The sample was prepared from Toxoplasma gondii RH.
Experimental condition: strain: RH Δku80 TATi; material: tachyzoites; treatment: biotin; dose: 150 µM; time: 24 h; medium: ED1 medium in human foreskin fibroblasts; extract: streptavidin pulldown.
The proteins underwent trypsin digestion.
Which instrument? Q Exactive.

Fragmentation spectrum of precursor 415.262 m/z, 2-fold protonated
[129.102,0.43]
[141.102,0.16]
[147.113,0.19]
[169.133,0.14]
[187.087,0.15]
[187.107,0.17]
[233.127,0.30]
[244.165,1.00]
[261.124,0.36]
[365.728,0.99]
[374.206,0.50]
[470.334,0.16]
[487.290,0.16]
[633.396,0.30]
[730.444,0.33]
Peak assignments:
ion	m/z
y1 +K	147.11
y2 +P	244.17
y4 +LL	470.33
y5 +Y	633.40
y6 +P	730.44
y6^2	365.73
y1-H2O	129.10
a2	169.13
int. PY-CO	233.13
int. PY	261.12
int. PYL	374.21
int. PYLL	487.29
Likeliest peptide: VPYLLPK
Probability: 99%
Chemical formula: C42H68N8O9
Cleavages seen: 5 of 6
Protein: Acetyil CoA acetyltransferase/thiolase,putative (BN1205_042320, B9Q2W7)
Location: 140-146
Species: Toxoplasma gondii
Stretches of unproven order: none